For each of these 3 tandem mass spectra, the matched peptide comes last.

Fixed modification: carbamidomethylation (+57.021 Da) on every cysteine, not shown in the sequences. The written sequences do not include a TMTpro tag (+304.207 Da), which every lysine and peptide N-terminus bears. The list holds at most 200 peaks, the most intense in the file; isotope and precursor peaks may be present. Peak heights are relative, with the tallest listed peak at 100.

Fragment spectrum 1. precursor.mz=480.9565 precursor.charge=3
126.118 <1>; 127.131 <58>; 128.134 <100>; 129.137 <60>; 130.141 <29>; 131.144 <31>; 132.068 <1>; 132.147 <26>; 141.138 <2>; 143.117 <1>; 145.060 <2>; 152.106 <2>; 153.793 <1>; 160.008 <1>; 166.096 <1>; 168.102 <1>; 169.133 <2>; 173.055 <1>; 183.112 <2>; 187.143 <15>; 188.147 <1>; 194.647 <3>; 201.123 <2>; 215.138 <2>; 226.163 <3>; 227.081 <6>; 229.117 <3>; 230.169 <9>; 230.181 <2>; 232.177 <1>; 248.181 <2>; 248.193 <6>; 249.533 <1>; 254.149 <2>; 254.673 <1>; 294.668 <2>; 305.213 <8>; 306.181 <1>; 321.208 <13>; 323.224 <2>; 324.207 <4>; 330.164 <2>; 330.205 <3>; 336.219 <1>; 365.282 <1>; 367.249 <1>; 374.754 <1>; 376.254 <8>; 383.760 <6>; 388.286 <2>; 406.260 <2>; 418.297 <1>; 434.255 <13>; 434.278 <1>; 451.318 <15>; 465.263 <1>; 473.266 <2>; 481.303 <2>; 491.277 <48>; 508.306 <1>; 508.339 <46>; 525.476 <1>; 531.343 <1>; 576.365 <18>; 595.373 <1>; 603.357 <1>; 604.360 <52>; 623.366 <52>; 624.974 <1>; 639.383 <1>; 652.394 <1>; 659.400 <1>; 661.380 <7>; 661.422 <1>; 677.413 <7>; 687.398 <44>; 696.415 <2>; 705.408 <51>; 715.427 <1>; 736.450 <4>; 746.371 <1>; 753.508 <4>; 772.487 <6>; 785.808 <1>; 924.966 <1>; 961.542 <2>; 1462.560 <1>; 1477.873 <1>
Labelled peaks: 451.32 -> y1 +K; 226.16 -> y1^2; 508.34 -> y2 +G; 254.67 -> y2^2; 623.37 -> y3 +D; 736.45 -> y4 +I; 434.26 -> b1 +E; 491.28 -> b2 +G; 604.36 -> b3 +L; 705.41 -> b4 +T; 473.27 -> b2-H2O; 687.40 -> b4-H2O; 406.26 -> a1; 576.37 -> a3; 677.41 -> a4; 145.06 -> int DG-CO; 173.06 -> int DG; 187.14 -> int LT-CO; 201.12 -> int ID-CO; 215.14 -> int LT; 229.12 -> int ID; 330.16 -> int TID; 305.21 -> tag ion; 126.12 -> tag reporter; 127.13 -> tag reporter; 128.13 -> tag reporter; 129.14 -> tag reporter; 130.14 -> tag reporter; 131.14 -> tag reporter; 132.15 -> tag reporter; 188.15 -> int LT-CO 13C
Possible identities:
- EGLTIDGK - 99%
Molecular formula: C51[13C]14H111N11[15N]4O20; Calculated monoisotopic mass: 1439.8481 Da; Backbone bonds with an ion: 7 of 7; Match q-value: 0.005

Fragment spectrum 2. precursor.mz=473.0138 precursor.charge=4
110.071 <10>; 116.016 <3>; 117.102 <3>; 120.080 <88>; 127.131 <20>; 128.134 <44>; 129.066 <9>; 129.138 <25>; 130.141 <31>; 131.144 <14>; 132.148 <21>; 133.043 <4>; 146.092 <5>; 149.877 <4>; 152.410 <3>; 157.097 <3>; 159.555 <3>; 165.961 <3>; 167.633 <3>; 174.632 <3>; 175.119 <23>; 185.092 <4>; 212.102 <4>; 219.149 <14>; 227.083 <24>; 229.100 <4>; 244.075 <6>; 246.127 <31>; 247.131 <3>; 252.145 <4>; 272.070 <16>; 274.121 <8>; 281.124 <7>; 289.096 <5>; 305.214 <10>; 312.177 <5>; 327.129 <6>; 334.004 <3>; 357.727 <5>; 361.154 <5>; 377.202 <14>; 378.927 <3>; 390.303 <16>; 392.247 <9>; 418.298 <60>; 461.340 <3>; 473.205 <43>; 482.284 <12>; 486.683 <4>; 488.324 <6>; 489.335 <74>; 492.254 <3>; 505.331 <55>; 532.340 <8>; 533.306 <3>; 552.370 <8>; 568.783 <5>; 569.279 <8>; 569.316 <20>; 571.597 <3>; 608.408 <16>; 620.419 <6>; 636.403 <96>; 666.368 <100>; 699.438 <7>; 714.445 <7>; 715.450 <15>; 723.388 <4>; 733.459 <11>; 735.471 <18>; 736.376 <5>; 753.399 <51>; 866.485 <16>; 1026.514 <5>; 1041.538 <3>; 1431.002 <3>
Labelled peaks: 175.12 -> y1 +R; 312.18 -> y2 +H; 482.28 -> y4 +GL; 569.32 -> y5 +S; 666.37 -> y6 +P; 753.40 -> y7 +S; 377.20 -> y7^2; 866.49 -> y8 +L; 1026.51 -> y9 +C; 736.38 -> y13^2; 418.30 -> b1 +L; 489.34 -> b2 +A; 636.40 -> b3 +F; 735.47 -> b4 +V; 568.78 -> y10-H2O^2; 569.28 -> y10-NH3^2; 390.30 -> a1; 461.34 -> a2; 608.41 -> a3; 157.10 -> int SP-CO; 185.09 -> int SP; 246.13 -> int CL-CO; 274.12 -> int CL; 289.10 -> int QC; 361.15 -> int CLS; 492.25 -> int PSGLH; 110.07 -> imm. H; 120.08 -> imm. F; 133.04 -> imm. C(cam); 305.21 -> tag ion; 127.13 -> tag reporter; 128.13 -> tag reporter; 129.14 -> tag reporter; 130.14 -> tag reporter; 131.14 -> tag reporter; 132.15 -> tag reporter; 247.13 -> int CL-CO 13C
Possible identities:
- LAFVQCLSPSGLHR - 99%
Molecular formula: C78[13C]7H138N22[15N]2O22S; Calculated monoisotopic mass: 1888.0314 Da; Backbone bonds with an ion: 12 of 13; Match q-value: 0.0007

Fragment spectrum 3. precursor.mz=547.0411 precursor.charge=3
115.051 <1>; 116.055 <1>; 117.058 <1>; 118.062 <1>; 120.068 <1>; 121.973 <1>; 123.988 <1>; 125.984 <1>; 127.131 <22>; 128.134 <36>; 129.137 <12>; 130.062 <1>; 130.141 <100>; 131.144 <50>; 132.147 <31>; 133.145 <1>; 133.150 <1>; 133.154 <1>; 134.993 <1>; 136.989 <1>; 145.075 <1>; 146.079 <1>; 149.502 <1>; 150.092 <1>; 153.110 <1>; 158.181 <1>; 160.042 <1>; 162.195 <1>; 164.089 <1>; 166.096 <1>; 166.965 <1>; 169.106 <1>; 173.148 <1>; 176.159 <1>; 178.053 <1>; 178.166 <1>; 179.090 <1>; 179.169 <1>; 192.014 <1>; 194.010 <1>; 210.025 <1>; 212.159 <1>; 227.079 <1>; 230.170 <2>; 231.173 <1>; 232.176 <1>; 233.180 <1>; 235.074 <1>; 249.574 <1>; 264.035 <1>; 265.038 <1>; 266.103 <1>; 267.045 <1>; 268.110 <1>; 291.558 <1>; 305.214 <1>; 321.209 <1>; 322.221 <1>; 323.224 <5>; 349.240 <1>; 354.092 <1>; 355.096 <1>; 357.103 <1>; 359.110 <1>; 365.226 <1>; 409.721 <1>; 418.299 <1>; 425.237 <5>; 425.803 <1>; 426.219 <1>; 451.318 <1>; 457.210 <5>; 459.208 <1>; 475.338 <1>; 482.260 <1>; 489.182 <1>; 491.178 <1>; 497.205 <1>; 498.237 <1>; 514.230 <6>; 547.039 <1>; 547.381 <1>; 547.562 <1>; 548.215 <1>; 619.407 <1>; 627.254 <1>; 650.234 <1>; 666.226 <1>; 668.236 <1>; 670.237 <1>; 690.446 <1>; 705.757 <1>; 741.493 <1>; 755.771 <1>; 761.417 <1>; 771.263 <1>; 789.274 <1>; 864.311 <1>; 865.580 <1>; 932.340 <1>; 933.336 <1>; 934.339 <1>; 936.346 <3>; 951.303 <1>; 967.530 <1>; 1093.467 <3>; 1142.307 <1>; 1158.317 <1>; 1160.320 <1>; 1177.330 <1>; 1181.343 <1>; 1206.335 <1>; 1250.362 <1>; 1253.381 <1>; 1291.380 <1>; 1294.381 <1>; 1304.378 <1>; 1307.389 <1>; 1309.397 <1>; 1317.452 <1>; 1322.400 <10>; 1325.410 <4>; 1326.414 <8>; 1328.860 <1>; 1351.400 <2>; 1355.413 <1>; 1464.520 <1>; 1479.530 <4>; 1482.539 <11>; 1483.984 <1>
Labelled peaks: 451.32 -> y1 +K; 619.41 -> y3 +PA; 690.45 -> y4 +A; 418.30 -> b1 +L; 425.80 -> b2^2 +K; 475.34 -> b3^2 +V; 547.04 -> p^3; 305.21 -> tag ion; 127.13 -> tag reporter; 128.13 -> tag reporter; 129.14 -> tag reporter; 130.14 -> tag reporter; 131.14 -> tag reporter; 132.15 -> tag reporter; 133.15 -> tag reporter; 133.15 -> tag reporter; 133.15 -> tag reporter
Possible identities:
- LKVAPAK - 85%
Molecular formula: C58[13C]21H138N12[15N]6O17; Calculated monoisotopic mass: 1638.1014 Da; Backbone bonds with an ion: 5 of 6; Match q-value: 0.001

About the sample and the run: Digestion: trypsin. The mass spectrometer was Orbitrap Exploris 480. Fragments with a clear isotope pattern were recalculated as singly charged ions.